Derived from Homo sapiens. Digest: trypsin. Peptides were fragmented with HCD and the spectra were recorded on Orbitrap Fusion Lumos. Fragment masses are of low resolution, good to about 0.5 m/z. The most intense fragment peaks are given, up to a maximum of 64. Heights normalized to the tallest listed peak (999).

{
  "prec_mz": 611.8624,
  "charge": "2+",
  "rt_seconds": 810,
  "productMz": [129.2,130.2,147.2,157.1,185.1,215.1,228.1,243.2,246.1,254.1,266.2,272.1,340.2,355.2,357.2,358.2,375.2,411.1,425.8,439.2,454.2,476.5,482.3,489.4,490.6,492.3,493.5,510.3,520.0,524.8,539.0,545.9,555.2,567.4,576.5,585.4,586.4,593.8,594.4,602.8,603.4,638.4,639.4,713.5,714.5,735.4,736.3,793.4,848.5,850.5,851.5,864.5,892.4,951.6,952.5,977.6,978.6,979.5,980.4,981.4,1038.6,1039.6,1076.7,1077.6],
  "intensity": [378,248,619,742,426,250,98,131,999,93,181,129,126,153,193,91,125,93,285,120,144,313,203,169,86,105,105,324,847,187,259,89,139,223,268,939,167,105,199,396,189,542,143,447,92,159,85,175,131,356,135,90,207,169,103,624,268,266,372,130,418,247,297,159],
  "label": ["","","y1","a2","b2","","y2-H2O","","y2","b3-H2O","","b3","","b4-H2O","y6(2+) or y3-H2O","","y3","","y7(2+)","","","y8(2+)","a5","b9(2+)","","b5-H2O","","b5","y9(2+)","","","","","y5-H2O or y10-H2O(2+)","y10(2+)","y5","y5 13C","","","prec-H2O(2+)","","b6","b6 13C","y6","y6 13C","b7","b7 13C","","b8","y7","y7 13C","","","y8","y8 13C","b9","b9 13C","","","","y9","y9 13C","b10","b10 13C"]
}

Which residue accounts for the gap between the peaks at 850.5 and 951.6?
The gap is 101.1, which matches threonine (T), residue mass 101.0.

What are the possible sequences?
{"ALSTHKPIEVK": "99%"}

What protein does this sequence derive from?
Isoform 2 of LIM domain-binding protein 3 (LDB3, O75112-2), residues 131 to 141; number of other genes with the same peptide: 1.

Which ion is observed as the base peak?
The peak at m/z 246.1 comes from y2, that is, the last 2 residues (VK), charge 1+.

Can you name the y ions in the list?
y1, y2, y3, y5, y6, y7, y8, y9 and y10.